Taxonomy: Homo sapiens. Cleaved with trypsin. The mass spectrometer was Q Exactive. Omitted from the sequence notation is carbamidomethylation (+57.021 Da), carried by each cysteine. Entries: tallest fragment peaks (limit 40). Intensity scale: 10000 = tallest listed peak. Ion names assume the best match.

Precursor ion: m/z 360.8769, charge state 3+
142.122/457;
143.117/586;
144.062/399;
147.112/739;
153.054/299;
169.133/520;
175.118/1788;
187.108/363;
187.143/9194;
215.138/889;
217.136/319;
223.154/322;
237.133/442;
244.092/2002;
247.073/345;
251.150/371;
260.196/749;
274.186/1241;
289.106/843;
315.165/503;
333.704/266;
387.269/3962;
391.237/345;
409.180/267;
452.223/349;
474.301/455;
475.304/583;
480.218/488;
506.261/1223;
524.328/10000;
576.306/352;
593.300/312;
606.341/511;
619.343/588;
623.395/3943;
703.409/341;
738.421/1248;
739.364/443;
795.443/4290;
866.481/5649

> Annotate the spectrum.
175.118 -> y1, 274.186 -> y2, 387.269 -> y3, 524.328 -> y4, 623.395 -> y5, 738.421 -> y6, 795.443 -> y7, 866.481 -> y8, 215.138 -> b2, 187.143 -> a2, 223.154 -> internal HI-CO, 237.133 -> internal VH, 244.092 -> internal AGD, 251.150 -> internal HI, 409.180 -> internal GDVH

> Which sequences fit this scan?
1. TLAGDVHIVR [almost certain, 99%]

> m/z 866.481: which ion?
What appears at m/z 866.481 is y8, namely the last 8 residues (AGDVHIVR), charge 1+.

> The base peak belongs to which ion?
Ion: y4. m/z: 524.328. Corresponds to the last 4 residues (HIVR), charge 1+.

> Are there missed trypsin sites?
Count: 0.

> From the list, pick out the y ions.
y1, y2, y3, y4, y5, y6, y7 and y8.